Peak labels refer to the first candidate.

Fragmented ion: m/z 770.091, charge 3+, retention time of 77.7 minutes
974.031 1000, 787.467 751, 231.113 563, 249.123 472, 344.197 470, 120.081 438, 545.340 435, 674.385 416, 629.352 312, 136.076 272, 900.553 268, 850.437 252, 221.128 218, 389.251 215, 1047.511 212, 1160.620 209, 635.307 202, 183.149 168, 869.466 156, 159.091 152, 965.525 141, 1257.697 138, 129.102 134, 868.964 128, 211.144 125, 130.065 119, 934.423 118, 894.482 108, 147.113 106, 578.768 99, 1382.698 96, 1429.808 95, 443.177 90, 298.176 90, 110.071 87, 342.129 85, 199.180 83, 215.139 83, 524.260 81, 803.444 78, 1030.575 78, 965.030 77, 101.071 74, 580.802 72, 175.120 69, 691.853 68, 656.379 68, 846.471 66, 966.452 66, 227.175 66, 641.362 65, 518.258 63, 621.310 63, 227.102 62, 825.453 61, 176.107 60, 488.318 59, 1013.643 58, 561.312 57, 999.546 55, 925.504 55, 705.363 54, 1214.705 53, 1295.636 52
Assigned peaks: 1429.808 (y14), 825.453 (y16(2+)), 868.964 (y17(2+)), 925.504 (y18(2+)), 974.031 (y19(2+)), 1030.575 (y20(2+)), 249.123 (b2), 965.030 (y19-H2O(2+)), 965.525 (y19-NH3(2+)), 231.113 (b2-H2O), 641.362 (b6-H2O), 221.128 (a2), 518.258 (internal-PLSGY), 120.081 (F immonium), 136.076 (Y immonium), 869.466 (y17(2+) iso1)
Sequences that fit:
1. FTIPLSGYGGTSN(+0.98)LILEGVKKL, probability 90%
Modified residues: deamidation on N13; Theoretical neutral mass: 2307.2726 Da; Intensity explained: 36%; Cleavages seen: 6 of 21; Protein match: Centrosomal protein of 192 kDa (CEP192, Q8TEP8); Taxon: Homo sapiens

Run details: Source species: Homo sapiens. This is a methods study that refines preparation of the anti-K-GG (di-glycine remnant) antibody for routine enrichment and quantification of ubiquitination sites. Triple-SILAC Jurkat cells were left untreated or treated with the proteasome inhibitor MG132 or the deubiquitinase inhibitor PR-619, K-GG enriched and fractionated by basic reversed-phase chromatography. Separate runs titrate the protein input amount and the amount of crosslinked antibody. Recorded for this sample: extract: K-GG peptide immunoprecipitation; dose: 15 mg protein input. Frag. method: HCD.